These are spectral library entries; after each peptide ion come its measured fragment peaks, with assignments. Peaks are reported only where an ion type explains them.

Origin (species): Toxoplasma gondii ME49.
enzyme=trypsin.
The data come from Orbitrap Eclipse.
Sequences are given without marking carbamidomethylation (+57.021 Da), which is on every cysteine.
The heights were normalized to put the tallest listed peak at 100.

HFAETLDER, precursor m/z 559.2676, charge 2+
86.096	7 <imm. L/I>
110.071	64 <imm. H>
120.081	7 <imm. F>
175.119	22 <y1>
257.140	56 <a2>
285.135	48 <b2>
304.162	75 <y2>
338.163	12 <b3-H2O>
550.258	6 <parent-H2O^2>
633.323	12 <y5>
762.363	13 <y6>
814.371	14 <b7>
833.401	100 <y7>
980.470	79 <y8>
Assignment confidence: 99%

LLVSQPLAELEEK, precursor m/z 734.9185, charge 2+
101.071	8 <imm. Q>
129.102	10 <y1-H2O>
130.086	4 <y1-NH3>
147.113	5 <y1>
187.107	5 <VS internal>
199.180	33 <a2>
216.098	6 <SQ internal>
227.175	48 <b2>
297.156	5 <VSQ-H2O internal>
315.167	5 <VSQ internal>
326.245	5 <b3>
518.279	5 <y4>
718.364	9 <y6>
928.501	100 <y8>
1039.532	11 <y9-NH3>
1143.590	38 <y10>
1242.656	16 <y11>
Assignment confidence: 99%